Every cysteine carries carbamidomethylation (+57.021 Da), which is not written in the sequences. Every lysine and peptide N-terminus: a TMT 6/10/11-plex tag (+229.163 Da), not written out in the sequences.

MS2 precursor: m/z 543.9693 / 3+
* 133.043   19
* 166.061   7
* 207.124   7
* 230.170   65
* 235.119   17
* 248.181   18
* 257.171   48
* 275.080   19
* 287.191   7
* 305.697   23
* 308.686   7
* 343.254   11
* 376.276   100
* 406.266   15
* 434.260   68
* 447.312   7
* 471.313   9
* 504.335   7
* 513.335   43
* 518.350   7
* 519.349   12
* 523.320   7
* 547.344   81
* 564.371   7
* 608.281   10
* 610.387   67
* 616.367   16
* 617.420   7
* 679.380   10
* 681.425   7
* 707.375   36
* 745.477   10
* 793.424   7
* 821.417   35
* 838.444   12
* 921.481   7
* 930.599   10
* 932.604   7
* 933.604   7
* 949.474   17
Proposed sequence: GFLCNQAPHK (99%)
Modified residues: only the fixed ones | Monoisotopic mass: 1628.8863 Da | Bonds covered: 9 of 9 | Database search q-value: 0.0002 | Source protein: DNA dC->dU-editing enzyme APOBEC-3G (APOBEC3G, Q9HC16) | Organism: Homo sapiens | Order not shown by the fragments: none
Identified fragments:
mz,ion
133.043,C(cam) immonium
207.124,int. PH-CO
230.170,whole tag
235.119,int. PH
257.171,y2++
275.080,int. CN
287.191,b1
305.697,y3++
376.276,y1
406.266,a2
434.260,b2
513.335,y2
519.349,a3
547.344,b3
610.387,y3
679.380,a4
681.425,y4
707.375,b4
793.424,a5
821.417,b5
921.481,a6
949.474,b6

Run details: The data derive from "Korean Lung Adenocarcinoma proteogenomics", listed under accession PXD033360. Sample from Homo sapiens. Sample details: material: lung tissue; clinical group: never-smoker lung adenocarcinoma without EGFR or ALK alteration; extract: tryptic peptides, high-pH reversed-phase fraction, global proteome; fraction: 19. The enzyme used for digestion was trypsin. The instrument was Q Exactive, and the fragmentation method was HCD.